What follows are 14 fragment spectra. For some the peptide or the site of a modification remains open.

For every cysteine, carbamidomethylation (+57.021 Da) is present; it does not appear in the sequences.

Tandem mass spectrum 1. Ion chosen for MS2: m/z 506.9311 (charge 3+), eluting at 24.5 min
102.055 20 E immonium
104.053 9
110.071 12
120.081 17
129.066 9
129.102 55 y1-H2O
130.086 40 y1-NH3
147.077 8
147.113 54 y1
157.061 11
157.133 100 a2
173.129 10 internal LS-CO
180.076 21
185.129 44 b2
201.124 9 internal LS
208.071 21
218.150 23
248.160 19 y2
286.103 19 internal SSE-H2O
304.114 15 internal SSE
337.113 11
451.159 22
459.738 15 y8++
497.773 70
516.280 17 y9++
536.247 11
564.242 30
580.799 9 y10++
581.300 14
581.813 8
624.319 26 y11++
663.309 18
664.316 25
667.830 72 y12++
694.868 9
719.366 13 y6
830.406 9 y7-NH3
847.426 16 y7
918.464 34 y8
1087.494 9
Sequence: ALSSELAQARDETK (firm)
Mods: none
Error: +1.9 ppm
Explained intensity: 62%
Stretches of unproven order: A1-L2, A9-E12

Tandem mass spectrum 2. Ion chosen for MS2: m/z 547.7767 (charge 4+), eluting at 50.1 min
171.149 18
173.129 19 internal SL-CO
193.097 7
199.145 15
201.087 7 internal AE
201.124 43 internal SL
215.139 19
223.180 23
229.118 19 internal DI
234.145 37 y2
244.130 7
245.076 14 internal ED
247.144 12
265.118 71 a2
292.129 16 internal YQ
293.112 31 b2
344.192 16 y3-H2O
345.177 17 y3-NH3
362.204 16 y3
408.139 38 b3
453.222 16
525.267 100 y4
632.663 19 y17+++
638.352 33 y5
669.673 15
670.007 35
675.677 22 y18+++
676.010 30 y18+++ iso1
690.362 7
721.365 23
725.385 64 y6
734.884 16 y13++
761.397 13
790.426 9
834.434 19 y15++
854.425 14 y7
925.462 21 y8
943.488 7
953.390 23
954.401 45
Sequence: YEDIAQKSKAEAESLYQSK (firm)
Mods: none
Error: +3.7 ppm
Explained intensity: 70%
Stretches of unproven order: A5-Q6, K7-E11, S18-K19

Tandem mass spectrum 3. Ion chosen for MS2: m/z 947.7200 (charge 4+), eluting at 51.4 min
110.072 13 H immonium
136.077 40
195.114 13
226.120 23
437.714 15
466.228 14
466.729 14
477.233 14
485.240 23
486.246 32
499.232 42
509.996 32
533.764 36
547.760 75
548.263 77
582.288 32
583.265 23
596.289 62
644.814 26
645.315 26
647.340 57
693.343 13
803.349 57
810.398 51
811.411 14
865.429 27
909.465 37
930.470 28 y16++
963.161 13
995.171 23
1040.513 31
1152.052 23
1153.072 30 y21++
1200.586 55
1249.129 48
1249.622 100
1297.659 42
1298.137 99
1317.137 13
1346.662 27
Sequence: (+42.01)-PMQGGPPPPPPPPPPPPGPPQMPMPVHEPLSPQQLQ (tentative)

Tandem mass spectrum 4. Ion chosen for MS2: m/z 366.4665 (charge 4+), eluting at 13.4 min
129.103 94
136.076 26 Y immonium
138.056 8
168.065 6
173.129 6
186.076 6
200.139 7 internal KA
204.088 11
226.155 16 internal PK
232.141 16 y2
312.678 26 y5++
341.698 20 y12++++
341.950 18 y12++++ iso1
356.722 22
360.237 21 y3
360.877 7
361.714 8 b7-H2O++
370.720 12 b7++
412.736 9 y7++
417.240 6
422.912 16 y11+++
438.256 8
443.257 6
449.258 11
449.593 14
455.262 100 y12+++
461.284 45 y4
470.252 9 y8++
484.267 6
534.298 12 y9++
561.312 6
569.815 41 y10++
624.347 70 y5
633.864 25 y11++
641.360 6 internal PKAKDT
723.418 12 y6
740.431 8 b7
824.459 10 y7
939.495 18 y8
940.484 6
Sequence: VPKAKDTVYTKGR (firm)
Mods: none
Error: +4.5 ppm
Explained intensity: 71%
Stretches of unproven order: G12-R13

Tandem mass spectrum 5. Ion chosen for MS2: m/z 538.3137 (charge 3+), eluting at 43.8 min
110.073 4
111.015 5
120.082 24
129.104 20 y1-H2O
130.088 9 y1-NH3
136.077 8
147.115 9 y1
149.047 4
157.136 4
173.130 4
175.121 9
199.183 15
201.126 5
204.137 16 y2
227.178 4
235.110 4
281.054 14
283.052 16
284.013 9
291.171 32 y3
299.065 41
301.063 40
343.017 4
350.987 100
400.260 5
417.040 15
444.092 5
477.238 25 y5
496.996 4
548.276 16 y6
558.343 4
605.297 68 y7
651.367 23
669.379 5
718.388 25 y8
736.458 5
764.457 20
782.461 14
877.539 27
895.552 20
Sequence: (+43.01)-REVKLLLLGAGESGK (good)
Mods: carbamylation on the N-terminus
Error: -7.1 ppm
Explained intensity: 32%
Stretches of unproven order: R1-L7, G11-E12

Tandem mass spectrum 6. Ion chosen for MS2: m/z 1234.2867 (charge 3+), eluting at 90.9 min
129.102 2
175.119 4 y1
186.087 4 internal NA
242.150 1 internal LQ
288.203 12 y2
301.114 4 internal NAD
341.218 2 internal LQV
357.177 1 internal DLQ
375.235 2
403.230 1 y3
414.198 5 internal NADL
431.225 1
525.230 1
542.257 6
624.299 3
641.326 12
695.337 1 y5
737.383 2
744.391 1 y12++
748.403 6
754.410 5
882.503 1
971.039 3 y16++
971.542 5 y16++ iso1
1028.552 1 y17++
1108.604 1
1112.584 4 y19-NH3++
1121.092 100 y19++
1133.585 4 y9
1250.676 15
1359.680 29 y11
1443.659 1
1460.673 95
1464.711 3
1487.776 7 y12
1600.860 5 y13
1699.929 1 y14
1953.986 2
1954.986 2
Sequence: (+42.01)-LCQAGDDSNSNKKNADLQVLKPEPELVYEDLR (good)
Mods: acetylation on the N-terminus
Error: +9.0 ppm
Explained intensity: 54%
Stretches of unproven order: L1-K13, N14-A15, L17-Q18, P22-E23, P24-V27, Y28-E29

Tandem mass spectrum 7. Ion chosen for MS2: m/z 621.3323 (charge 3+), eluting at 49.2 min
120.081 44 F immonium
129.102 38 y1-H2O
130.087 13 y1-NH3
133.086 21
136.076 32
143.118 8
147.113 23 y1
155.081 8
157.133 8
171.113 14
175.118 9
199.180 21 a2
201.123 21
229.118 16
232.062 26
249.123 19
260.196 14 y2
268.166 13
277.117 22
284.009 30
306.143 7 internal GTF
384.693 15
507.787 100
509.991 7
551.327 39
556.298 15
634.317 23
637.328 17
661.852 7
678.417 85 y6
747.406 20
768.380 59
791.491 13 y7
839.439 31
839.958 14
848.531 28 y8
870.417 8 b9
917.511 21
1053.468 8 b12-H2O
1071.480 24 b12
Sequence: IIHSM(+15.99)GGGTGSGLGTFLLK (good)
Mods: oxidation on M5
Error: -0.9 ppm
Explained intensity: 35%
Stretches of unproven order: I1-T9, G10-S11, G14-L17

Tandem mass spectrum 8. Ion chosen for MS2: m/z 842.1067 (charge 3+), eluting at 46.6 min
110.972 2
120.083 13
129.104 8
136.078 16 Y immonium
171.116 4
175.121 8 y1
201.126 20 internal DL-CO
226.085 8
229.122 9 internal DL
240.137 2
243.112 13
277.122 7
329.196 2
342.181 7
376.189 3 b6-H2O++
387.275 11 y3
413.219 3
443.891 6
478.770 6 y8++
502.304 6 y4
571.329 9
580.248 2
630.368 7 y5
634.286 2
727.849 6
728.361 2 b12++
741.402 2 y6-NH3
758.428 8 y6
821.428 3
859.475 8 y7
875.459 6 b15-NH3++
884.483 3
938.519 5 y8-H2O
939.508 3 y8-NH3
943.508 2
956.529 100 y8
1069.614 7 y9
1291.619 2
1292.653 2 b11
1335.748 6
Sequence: (+42.01)-LNDLDRIAQPNYIPTQQDVLR (good)
Mods: acetylation on the N-terminus
Error: -3.9 ppm
Explained intensity: 68%
Stretches of unproven order: L1-N11, V19-L20

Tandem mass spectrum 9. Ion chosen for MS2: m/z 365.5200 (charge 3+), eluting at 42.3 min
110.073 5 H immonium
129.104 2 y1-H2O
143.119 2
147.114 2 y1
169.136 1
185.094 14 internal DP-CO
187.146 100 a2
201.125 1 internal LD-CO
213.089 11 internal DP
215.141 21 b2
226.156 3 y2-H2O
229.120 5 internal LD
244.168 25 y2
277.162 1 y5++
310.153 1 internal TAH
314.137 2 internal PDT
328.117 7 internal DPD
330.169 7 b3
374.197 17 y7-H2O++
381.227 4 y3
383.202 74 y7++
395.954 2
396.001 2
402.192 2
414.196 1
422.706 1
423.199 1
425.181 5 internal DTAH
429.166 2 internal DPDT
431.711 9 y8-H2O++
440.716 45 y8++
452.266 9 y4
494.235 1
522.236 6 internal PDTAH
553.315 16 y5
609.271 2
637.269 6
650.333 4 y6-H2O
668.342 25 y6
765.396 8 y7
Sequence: TLDPDTAHPK (good)
Mods: none
Error: -2.0 ppm
Explained intensity: 95%
Stretches of unproven order: T1-L2

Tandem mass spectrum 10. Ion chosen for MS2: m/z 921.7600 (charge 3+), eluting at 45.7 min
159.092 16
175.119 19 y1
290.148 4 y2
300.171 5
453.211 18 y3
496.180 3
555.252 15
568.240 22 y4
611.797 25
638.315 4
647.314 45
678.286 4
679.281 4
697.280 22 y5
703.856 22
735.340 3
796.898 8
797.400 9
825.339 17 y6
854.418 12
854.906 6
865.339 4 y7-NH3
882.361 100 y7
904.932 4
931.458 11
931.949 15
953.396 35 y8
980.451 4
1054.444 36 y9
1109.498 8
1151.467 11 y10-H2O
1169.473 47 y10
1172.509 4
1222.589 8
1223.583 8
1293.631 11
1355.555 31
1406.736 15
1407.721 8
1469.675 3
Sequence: VTVM(+15.99)IGGEPYTLGLFDTAGQEDYDR (good)
Mods: oxidation on M4
Error: -5.9 ppm
Explained intensity: 52%
Stretches of unproven order: V1-F15

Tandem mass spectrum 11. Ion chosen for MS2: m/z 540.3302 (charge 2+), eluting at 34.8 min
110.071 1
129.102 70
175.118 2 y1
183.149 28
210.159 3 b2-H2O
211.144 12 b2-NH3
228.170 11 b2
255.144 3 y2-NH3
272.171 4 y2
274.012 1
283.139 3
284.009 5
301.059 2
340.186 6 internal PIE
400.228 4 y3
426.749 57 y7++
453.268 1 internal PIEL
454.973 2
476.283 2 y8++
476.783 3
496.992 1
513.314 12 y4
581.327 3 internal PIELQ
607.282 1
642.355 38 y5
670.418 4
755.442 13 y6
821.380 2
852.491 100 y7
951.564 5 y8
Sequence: KVPIELQPR (firm)
Mods: none
Error: -3.7 ppm
Explained intensity: 69%
Stretches of unproven order: none

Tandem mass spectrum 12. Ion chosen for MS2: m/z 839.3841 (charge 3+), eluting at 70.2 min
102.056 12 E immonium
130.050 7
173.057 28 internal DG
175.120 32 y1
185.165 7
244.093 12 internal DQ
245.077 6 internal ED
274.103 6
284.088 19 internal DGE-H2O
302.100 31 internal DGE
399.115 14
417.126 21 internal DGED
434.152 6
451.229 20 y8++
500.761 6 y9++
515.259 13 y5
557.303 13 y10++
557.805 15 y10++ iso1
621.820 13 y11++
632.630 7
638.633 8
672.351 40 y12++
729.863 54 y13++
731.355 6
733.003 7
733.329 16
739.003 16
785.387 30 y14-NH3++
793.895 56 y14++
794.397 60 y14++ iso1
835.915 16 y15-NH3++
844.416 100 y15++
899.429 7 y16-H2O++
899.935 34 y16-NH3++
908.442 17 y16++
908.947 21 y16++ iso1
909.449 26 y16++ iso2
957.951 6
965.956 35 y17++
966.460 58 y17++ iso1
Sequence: QRDGEDQTQDTELVETRPAGDR (good)
Mods: none
Error: -9.1 ppm
Explained intensity: 88%
Stretches of unproven order: Q1-E5, E15-R17, P18-D21

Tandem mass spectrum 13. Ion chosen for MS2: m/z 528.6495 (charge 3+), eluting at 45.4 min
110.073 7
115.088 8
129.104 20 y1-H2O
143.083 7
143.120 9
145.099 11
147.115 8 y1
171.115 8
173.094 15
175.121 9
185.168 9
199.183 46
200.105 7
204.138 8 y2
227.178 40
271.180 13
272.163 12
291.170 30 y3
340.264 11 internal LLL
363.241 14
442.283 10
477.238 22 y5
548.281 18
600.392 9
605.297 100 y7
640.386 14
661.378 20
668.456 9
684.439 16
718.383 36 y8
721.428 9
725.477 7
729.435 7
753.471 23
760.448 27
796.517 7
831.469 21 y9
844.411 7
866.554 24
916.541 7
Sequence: (+42.01)-RTVKLLLLGAGESGK (firm)
Mods: acetylation on the N-terminus
Error: -8.8 ppm
Explained intensity: 37%
Stretches of unproven order: R1-L6, G9-A10, G11-E12

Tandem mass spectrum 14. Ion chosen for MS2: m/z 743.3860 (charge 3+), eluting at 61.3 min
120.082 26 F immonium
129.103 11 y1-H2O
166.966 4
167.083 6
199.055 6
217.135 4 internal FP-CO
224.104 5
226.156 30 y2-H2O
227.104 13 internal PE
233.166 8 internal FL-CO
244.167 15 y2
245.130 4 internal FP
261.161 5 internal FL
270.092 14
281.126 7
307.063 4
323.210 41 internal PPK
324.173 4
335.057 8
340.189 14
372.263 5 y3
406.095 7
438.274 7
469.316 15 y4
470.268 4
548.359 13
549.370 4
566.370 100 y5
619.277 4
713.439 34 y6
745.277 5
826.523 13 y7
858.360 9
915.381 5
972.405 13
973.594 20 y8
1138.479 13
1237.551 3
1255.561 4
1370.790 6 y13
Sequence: (+43.01)-CPAPEFLGGPSVFLFPPKPK (good)
Mods: carbamylation on the N-terminus
Error: -6.2 ppm
Explained intensity: 68%
Stretches of unproven order: C1-L7, G8-V12, P19-K20

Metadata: Derived from Homo sapiens. Fragmentation type: HCD.